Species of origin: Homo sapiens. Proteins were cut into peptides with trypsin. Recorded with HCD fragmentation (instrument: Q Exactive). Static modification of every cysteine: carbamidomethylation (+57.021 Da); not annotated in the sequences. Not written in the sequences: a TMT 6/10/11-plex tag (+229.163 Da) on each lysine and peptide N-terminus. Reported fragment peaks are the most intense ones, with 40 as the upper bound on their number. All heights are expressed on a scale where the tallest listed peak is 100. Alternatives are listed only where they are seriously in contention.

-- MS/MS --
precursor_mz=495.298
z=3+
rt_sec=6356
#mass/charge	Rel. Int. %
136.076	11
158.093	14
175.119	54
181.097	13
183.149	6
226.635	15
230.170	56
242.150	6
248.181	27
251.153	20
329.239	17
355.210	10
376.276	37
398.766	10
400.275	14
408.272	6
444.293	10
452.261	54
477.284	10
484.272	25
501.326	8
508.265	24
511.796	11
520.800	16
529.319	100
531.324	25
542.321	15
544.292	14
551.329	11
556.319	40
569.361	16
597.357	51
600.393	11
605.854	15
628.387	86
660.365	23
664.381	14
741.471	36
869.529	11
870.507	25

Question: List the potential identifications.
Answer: DRLPLESAVVR (prob. 99%)

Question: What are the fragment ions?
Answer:
158.093 y1-NH3
175.119 y1
230.170 intact tag
242.150 b2-H2O++
251.153 b2++
444.293 y4
477.284 b6++
484.272 b2-NH3
511.796 b7-H2O++
520.800 b7++
531.324 y5
556.319 b8++
597.357 b3-NH3
605.854 b9++
660.365 y6
870.507 y8

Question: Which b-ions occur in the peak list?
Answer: b2, b6, b7, b8 and b9.